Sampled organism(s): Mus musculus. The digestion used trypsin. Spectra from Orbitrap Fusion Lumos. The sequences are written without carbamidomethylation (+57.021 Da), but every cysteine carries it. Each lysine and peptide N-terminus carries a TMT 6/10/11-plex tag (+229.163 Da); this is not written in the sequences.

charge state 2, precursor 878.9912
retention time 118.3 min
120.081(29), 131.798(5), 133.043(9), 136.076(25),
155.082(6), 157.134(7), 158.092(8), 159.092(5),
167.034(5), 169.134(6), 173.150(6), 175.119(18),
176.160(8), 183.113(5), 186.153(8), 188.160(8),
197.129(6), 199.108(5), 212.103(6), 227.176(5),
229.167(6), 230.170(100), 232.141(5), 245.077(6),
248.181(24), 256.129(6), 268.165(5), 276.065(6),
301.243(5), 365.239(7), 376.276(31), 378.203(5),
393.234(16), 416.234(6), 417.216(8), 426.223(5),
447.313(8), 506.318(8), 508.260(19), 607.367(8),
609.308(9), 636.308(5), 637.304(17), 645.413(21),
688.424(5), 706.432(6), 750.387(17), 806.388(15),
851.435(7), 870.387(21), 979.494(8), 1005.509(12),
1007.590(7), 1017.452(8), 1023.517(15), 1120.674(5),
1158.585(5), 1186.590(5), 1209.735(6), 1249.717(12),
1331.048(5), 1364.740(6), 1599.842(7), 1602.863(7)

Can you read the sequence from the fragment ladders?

A precursor at m/z 878.9912 with charge 2+ means a neutral mass of 1755.968 Da.

From the C-terminus, the y series, with water plus one proton (19.018) as its origin:
y1 175.119: +156.101 = R
y2 232.141: +57.022 = G
y ion 1007.590: +775.449 = unidentified residues
y ion 1120.674: +113.084 = L/I
y ion 1249.717: +129.043 = E
y ion 1364.740: +115.023 = D
The last y ion falls 392.24 short of MH+, which corresponds to Y with the terminal +229.16

b fragments, read from the N-terminus, starting with one proton (1.007):
b1 393.234: +392.227 = Y with the terminal +229.16
b2 508.260: +115.026 = D
b3 637.304: +129.044 = E
b4 750.387: +113.083 = L/I
b5 851.435: +101.048 = T
b7 1023.517: +172.082 = a gap (could be A + T, in either order)
b8 1186.590: +163.073 = Y

Between the cleavages of b 1186.590 and y 232.141, by the precursor mass: 339.25 = unidentified residues

These singly charged ions give only part of the sequence: YDELT[172.082]Y[339.25]GR. I and L are not distinguished.

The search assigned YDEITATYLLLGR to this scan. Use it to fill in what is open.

AT accounts for the 172.082 gap (calc. 172.085).
LLL accounts for the 339.25 gap (calc. 339.252).
The whole peptide comes to 1755.961 Da, against 1755.968 measured.

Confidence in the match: 0.99
Identified fragments: 175.119 = y1, 232.141 = y2, 1007.590 = y9, 1120.674 = y10, 1249.717 = y11, 1364.740 = y12, 393.234 = b1, 508.260 = b2, 637.304 = b3, 750.387 = b4, 851.435 = b5, 1023.517 = b7, 1186.590 = b8, 158.092 = y1-17, 1005.509 = b7-18, 365.239 = a1, 609.308 = a3, 1158.585 = a8, 378.203 = internal TYL, 136.076 = Y immonium, 230.170 = cleaved tag